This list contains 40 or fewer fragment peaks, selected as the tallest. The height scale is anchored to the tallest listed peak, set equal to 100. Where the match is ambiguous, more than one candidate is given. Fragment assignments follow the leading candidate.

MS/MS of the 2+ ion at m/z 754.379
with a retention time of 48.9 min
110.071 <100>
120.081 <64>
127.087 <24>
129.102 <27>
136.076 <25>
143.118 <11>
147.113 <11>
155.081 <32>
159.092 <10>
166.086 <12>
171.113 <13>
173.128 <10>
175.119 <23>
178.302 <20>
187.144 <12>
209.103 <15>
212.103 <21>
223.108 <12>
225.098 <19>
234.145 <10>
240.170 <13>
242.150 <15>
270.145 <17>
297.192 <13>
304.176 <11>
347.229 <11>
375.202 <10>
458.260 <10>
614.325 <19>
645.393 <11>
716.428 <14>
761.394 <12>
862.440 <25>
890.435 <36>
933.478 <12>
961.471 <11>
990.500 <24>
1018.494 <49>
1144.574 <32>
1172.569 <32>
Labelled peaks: 166.086 [y1 +F]; 223.108 [y2 +G]; 614.325 [b5]; 761.394 [b6 +F]; 890.435 [b7 +E]; 961.471 [b8 +A]; 1018.494 [b9 +G]; 1172.569 [b11 +PG]; 375.202 [y4-18]; 187.144 [a2]; 862.440 [a7]; 933.478 [a8]; 990.500 [a9]; 1144.574 [a11]; 212.103 [int. GPG]; 120.081 [imm. F]
Candidates, best first:
1) TIRNEFEAGPGIGF [very high, 99%]
Molecular formula: C68H102N18O21
Theoretical neutral mass: 1506.7467 Da
Share of listed intensity explained: 45%
Bond coverage: 8 of 13
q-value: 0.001
Source protein: Fibronectin type-III domain-containing protein (O3P69_016836, A0AAW0SYI4)
Protein positions: 201-214
Species: Scylla paramamosain
Specificity: one end was not made by the enzyme
Residues whose order the peaks leave open: T1-E5, P10-G11

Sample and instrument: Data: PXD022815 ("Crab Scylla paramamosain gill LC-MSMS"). The sample is from Scylla paramamosain. The enzyme used for digestion was trypsin. The instrument was Orbitrap Fusion Lumos, and the fragmentation method was HCD.